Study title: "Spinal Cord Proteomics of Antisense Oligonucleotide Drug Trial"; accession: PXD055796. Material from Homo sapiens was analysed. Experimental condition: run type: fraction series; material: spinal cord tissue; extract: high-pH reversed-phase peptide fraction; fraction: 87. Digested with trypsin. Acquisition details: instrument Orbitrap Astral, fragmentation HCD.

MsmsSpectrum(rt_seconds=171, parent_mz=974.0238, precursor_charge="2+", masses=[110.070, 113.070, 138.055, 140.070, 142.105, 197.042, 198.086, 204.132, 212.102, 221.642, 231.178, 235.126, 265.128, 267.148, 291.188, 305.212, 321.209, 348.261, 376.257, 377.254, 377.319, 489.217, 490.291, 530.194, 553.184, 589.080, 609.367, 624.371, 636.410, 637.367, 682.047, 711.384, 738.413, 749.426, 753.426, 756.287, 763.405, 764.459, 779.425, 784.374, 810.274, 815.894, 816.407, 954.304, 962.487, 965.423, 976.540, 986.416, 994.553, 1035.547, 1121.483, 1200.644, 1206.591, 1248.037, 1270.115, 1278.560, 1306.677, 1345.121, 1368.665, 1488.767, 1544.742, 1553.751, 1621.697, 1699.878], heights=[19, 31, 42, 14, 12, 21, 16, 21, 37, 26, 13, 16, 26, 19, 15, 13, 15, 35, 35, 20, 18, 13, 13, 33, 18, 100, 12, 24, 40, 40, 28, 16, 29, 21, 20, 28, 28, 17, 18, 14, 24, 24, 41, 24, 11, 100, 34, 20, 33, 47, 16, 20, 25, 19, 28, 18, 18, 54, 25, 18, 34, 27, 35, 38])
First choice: (tmtpro)-ANFTSQETQGAGK(tmtpro), probability 99%
Intensity explained: 18%; Cleavages seen: 8 of 12; Protein: Breast carcinoma-amplified sequence 1 (BCAS1, O75363); Order taken from the database: S5-Q6, E7-T8, A11-K13
What each peak is: 636.41 [y4]; 764.46 [y5]; 994.55 [y7]; 376.26 [b1]; 490.29 [b2]; 637.37 [b3]; 738.41 [b4]; 1368.67 [b10]; 976.54 [y7-H2O]; 348.26 [a1]; 609.37 [a3]